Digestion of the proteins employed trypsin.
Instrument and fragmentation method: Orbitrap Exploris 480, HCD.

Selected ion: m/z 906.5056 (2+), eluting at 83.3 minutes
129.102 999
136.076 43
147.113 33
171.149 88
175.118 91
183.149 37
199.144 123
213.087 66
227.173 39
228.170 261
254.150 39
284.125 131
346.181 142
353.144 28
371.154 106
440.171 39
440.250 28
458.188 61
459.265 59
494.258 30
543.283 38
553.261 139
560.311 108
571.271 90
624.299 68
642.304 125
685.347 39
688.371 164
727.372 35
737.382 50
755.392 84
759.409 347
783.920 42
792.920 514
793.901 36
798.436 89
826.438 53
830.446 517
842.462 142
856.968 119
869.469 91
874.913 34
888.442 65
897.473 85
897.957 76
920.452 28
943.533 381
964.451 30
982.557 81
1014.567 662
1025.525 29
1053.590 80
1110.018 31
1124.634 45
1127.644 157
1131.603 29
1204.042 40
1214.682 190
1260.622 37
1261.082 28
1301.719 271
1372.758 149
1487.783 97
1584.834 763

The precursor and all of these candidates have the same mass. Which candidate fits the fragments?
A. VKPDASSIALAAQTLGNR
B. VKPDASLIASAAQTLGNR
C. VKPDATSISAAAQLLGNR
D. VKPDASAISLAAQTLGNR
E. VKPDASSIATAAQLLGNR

The answer is VKPDASSIALAAQTLGNR, option A.

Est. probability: 99%
Marked peaks:
| m/z | ion |
|---|---|
| 175.118 | y1 |
| 213.087 | int PD |
| 228.170 | b2 |
| 284.125 | int PDA |
| 346.181 | y3 |
| 371.154 | int PDAS |
| 440.250 | b4 |
| 458.188 | int PDASS |
| 459.265 | y4 |
| 494.258 | b5-NH3 |
| 543.283 | y5-NH3 |
| 560.311 | y5 |
| 571.271 | int PDASSI |
| 685.347 | b7 |
| 688.371 | y6 |
| 759.409 | y7 |
| 783.920 | y16-H2O++ |
| 792.920 | y16++ |
| 798.436 | b8 |
| 830.446 | y8 |
| 856.968 | y17++ |
| 869.469 | b9 |
| 943.533 | y9 |
| 982.557 | b10 |
| 1014.567 | y10 |
| 1053.590 | b11 |
| 1124.634 | b12 |
| 1127.644 | y11 |
| 1214.682 | y12 |
| 1301.719 | y13 |
| 1372.758 | y14 |
| 1487.783 | y15 |
| 1584.834 | y16 |